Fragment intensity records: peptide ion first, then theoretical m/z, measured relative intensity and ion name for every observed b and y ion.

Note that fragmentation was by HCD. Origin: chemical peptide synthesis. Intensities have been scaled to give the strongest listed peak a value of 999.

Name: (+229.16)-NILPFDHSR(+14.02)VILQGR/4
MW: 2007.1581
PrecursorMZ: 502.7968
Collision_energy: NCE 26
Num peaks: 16
344.213 80 b1
360.553 30 y9^3
398.895 10 y10^3
457.297 709 b2
471.796 40 y8^2
473.283 10 y4
474.940 10 b10^3
480.269 370 y12^3
512.635 20 b11^3
517.963 10 y13^3
540.325 140 y9^2
570.381 210 b3
597.839 130 y10^2
671.373 140 y11^2
719.899 999 y12^2
929.529 10 b6

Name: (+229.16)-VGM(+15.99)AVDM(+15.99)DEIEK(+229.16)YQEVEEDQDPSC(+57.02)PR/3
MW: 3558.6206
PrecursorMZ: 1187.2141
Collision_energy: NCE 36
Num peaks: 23
175.119 20 y1
272.172 50 y2
329.239 90 b1
386.260 40 b2
432.202 20 y3
533.295 10 b3
604.333 20 b4
616.287 999 y5
703.401 20 b5
731.314 10 y6
818.428 40 b6
859.373 110 y7
974.400 30 y8
1054.991 40 y15^2
1103.442 30 y9
1119.513 20 y16^2
1176.055 10 y17^2
1232.485 40 y10
1240.576 40 y18^2
1331.553 40 y11
1460.596 20 y12
1588.654 20 y13
1751.718 10 y14

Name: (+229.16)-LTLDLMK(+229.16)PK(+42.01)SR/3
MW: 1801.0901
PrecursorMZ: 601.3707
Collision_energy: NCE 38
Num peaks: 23
175.119 200 y1
262.151 30 y2
265.158 10 y4^2
343.254 230 b1
432.257 10 y3
443.787 40 y5^2
444.302 110 b2
509.307 50 y6^2
529.309 270 y4
557.386 50 b3
565.849 999 y7^2
637.401 509 b7^2
672.413 519 b4
679.905 50 y9^2
730.429 190 y10^2
770.980 40 b9^2
785.497 80 b5
814.497 80 b10^2
886.567 40 y5
916.538 30 b6
1017.608 20 y6
1130.692 20 y7
1245.719 20 y8

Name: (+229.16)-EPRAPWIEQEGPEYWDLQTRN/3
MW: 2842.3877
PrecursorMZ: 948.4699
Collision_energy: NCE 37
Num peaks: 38
133.061 20 y1
289.162 70 y2
306.687 290 b3^2
342.206 70 b4^2
359.213 819 b1
390.210 120 y3
390.732 50 b5^2
456.266 20 b2
483.772 280 b6^2
518.268 130 y4
540.314 270 b7^2
604.835 709 b8^2
612.367 80 b3
631.352 999 y5
661.312 30 y10^2
668.864 519 b9^2
683.404 50 b4
733.385 549 b10^2
746.379 270 y6
761.896 370 b11^2
810.423 50 b12^2
874.944 350 b13^2
932.458 270 y7
956.476 140 b14^2
966.536 80 b6
1049.515 10 b15^2
1079.620 80 b7
1095.522 170 y8
1107.029 200 b16^2
1163.571 20 b17^2
1208.662 70 b8
1224.564 40 y9
1243.098 80 y20^2
1321.617 70 y10
1336.721 20 b9
1378.639 100 y11
1465.764 10 b10
1522.785 10 b11

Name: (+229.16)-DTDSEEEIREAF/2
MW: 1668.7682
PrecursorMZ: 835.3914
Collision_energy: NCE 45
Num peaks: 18
166.086 380 y1
237.123 80 y2
345.197 749 b1
446.245 160 b2
522.267 180 y4
561.272 999 b3
635.351 450 y5
648.304 350 b4
652.812 30 b9^2
764.394 100 y6
777.346 669 b5
893.436 130 y7
906.389 629 b6
1035.432 410 b7
1109.511 220 y9
1148.516 40 b8
1224.538 30 y10
1325.586 90 y11